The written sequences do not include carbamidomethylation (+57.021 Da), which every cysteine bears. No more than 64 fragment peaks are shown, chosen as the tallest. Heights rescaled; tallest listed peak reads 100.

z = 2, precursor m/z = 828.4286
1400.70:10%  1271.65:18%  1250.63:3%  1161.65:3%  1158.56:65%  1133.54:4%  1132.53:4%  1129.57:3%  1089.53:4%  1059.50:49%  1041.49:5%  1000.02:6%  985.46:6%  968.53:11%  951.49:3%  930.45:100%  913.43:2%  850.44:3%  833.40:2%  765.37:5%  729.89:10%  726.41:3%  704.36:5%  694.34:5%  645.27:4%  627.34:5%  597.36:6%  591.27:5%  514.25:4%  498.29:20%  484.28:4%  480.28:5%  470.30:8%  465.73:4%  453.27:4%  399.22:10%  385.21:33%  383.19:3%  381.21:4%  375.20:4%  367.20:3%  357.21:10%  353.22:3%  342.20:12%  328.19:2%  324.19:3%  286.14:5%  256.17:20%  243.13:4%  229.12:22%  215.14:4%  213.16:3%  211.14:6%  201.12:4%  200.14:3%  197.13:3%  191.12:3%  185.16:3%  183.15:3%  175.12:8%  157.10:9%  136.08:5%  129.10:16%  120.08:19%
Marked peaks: y1 at 175.12, y3 at 375.20, y5 at 591.27, y6 at 704.36, y7 at 833.40, y8 at 930.45, y8 2+ at 465.73, y9 at 1059.50, y10 at 1158.56, y11 at 1271.65, y12 at 1400.70, b2 at 157.10, b3 at 256.17, b4 at 385.21, b5 at 498.29, b6 at 597.36, b7 at 726.41, y8-NH3 at 913.43, y9-H2O at 1041.49, b4-H2O at 367.20, b5-H2O at 480.28, a2 at 129.10, a4 at 357.21, a5 at 470.30, int. IV-CO at 185.16, int. LS at 201.12, int. IV at 213.16, int. EI-CO at 215.14, int. VE at 229.12, int. EI at 243.13, int. VEI-H2O at 324.19, int. VVE at 328.19, int. VEI at 342.20
Ranking:
#1 GVVEIVEPELSEAER [99%]
Mods: none
Intensity explained: 75%
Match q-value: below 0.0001
Protein: YicC family protein (F7D13_09460, A0ABX6EK42)
Neutral mass: 1654.843 Da

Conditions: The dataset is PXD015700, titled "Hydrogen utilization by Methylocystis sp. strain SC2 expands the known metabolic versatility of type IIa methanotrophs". Sample species: Methylocystis hydrogenophila. Conditions of this sample: strain: SC2; material: cells. Proteins were subjected to digestion with trypsin. Note that the instrument was Q Exactive.